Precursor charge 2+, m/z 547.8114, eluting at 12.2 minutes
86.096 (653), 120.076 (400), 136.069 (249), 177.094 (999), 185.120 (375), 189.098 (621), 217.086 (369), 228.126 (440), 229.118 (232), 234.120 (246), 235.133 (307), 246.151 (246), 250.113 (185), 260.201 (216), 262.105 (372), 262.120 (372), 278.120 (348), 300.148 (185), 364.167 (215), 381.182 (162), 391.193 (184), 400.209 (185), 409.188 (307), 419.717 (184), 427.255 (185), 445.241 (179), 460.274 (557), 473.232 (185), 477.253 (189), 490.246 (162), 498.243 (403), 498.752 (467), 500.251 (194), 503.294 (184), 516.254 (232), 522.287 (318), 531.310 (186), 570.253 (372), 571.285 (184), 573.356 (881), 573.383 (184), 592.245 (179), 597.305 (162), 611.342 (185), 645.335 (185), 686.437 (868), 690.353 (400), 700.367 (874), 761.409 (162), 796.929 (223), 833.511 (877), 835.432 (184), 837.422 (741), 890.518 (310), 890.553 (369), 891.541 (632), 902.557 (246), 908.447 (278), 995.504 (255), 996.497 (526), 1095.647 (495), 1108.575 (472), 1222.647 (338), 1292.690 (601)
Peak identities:
573.356 → y5
833.511 → y7
686.437 → y6
86.096 → imm(L/I)
460.274 → y4
262.120 → b2
890.518 → y8
409.188 → b3
234.120 → a2
260.201 → y2
427.255 → internal-LLEA
835.432 → b7
Putative IDs:
1. [+57.0215]-FGFLLEALK - 0.85
2. other - 0.15
Chemical formula: C54H83N11O13; Precursor error: -8.2 ppm; Matched intensity: 25%; Cleavages seen: 6 of 8; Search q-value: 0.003; Protein match: Aspartate--tRNA(Asp/Asn) ligase (aspS, P56459); Neutral mass: 1093.608 Da

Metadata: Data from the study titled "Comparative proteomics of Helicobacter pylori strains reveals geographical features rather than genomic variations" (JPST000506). Sample details: organism: Helicobacter pylori. Cleaved with trypsin.